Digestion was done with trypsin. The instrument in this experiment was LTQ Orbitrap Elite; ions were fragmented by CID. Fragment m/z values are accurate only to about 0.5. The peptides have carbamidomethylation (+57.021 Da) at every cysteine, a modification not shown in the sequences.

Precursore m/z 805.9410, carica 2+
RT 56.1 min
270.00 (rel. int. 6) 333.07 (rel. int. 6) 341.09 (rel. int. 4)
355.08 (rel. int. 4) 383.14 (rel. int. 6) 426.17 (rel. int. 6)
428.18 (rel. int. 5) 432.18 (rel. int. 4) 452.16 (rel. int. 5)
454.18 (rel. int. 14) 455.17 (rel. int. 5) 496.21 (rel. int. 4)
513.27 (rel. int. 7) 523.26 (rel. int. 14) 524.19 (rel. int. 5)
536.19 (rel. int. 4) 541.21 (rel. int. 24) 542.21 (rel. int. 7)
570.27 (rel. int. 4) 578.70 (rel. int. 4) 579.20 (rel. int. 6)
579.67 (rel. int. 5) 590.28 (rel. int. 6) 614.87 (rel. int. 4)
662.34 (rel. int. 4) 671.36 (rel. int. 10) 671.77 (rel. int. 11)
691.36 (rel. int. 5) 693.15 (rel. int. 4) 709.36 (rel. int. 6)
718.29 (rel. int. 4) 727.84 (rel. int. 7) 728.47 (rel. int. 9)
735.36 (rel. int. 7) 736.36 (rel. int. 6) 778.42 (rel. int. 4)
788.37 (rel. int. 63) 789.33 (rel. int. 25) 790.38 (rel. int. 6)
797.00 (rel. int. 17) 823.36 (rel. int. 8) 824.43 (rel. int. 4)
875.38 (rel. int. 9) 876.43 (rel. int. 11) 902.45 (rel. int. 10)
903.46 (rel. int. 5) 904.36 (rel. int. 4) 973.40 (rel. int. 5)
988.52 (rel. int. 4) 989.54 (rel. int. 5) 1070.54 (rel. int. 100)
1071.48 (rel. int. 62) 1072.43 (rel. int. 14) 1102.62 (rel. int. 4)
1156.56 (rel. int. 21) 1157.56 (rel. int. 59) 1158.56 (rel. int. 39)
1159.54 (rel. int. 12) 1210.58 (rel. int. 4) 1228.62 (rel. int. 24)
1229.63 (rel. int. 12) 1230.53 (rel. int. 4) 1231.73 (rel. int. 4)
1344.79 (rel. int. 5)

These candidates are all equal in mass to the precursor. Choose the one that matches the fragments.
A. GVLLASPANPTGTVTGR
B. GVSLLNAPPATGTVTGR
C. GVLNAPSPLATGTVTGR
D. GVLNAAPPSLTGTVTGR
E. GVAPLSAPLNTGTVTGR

A, sequence GVLLASPANPTGTVTGR.

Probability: 90%
Fragment matches: 270.00 (b3+), 333.07 (y3+), 383.14 (b4+), 426.17 (a5+), 432.18 (y4+), 454.18 (b5+), 455.17 (b5+ isotope), 513.27 (a6+), 523.26 (b6-H2O+), 524.19 (b6-H2O+ isotope), 541.21 (b6+), 542.21 (b6+ isotope), 590.28 (y6+), 614.87 (y13++), 671.77 (y14++), 709.36 (b8+), 727.84 (y15++), 788.37 (y8+), 789.33 (y8+ isotope), 797.00 (prec-H2O++), 823.36 (b9+), 824.43 (b9+ isotope), 902.45 (y9+), 973.40 (y10+), 1070.54 (y11+), 1071.48 (y11+ isotope), 1157.56 (y12+), 1158.56 (y12+ isotope), 1210.58 (y13-H2O+), 1228.62 (y13+), 1229.63 (y13+ isotope)